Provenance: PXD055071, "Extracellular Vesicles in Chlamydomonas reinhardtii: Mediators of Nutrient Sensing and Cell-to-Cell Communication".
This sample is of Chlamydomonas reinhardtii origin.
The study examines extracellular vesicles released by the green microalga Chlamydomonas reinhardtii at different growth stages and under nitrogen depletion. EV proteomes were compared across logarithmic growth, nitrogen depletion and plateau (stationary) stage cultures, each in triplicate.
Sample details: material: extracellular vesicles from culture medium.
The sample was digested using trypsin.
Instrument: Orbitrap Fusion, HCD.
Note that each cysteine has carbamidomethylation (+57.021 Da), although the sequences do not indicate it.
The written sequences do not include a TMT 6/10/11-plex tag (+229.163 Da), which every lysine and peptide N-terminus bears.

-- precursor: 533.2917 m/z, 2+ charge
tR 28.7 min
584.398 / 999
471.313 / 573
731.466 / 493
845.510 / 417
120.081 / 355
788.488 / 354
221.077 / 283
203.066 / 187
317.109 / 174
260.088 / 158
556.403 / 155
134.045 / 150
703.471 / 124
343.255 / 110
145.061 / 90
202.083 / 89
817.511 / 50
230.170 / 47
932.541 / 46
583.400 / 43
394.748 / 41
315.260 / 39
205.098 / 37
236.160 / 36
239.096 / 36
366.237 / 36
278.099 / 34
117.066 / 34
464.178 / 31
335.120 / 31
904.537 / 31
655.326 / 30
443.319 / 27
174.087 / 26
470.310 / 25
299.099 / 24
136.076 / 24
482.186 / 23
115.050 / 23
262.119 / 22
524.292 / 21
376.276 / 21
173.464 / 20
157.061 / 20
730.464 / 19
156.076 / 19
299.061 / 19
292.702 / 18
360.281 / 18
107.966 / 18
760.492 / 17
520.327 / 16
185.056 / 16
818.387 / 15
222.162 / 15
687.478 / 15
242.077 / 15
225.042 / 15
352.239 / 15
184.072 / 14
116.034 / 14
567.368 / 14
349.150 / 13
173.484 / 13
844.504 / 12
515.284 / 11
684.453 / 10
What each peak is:
- 134.045: y_1 +D
- 221.077: y_2 +S
- 278.099: y_3 +G
- 335.120: y_4 +G
- 482.186: y_5 +F
- 343.255: b_1 +L
- 471.313: b_2 +Q
- 584.398: b_3 +L
- 731.466: b_4 +F
- 788.488: b_5 +G
- 845.510: b_6 +G
- 932.541: b_7 +S
- 116.034: y_1-H2O
- 203.066: y_2-H2O
- 260.088: y_3-H2O
- 317.109: y_4-H2O
- 464.178: y_5-H2O
- 567.368: b_3-NH3
- 315.260: a_1
- 443.319: a_2
- 556.403: a_3
- 703.471: a_4
- 760.492: a_5
- 817.511: a_6
- 524.292: precursor-H2O 2+
- 115.050: int GG
- 117.066: int GS-CO
- 145.061: int GS
- 184.072: int GGS-H2O
- 202.083: int GGS
- 205.098: int FG
- 262.119: int FGG
- 349.150: int FGGS
- 120.081: imm F
- 230.170: whole tag
Candidate: LQLFGGSD, probability 99%
Modifications: only the fixed ones
Mass error: -1.6 ppm
Matched intensity: 88%
Cleavages seen: 7 of 7
Neutral mass: 1064.569 Da
Cleavage: one end was not made by the enzyme